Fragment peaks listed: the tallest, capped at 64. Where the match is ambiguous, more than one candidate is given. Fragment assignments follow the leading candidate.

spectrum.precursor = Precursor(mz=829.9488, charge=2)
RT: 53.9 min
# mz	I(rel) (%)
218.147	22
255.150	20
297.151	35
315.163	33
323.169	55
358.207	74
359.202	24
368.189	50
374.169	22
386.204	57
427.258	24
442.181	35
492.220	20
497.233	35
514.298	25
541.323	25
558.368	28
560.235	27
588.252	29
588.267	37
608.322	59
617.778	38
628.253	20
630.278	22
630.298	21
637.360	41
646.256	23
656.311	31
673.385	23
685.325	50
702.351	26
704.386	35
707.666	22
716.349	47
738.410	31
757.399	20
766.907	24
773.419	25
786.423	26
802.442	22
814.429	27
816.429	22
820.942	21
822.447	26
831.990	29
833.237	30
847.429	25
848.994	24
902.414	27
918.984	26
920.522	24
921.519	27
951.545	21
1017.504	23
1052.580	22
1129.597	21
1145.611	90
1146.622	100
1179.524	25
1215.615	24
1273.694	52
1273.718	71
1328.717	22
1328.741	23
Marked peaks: 218.147 = y2, 558.368 = y5, 673.385 = y6, 1145.611 = y10, 1273.718 = y11, 637.360 = y11++, 386.204 = b5, 514.298 = b6, 315.163 = y3-NH3, 368.189 = b5-H2O, 358.207 = a5, 820.942 = precursor-H2O++, 374.169 = PEF internal, 588.267 = PEFVD internal, 1146.622 = y10 iso1
First choice: GGASLKPEFVDIINAK
Certainty: 65%
Other contenders: none

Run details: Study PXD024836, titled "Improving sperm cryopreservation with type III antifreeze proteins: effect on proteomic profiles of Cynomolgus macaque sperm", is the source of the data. Sample details: organism: Macaca fascicularis; material: sperm. Digest: trypsin. Which instrument? timsTOF Pro.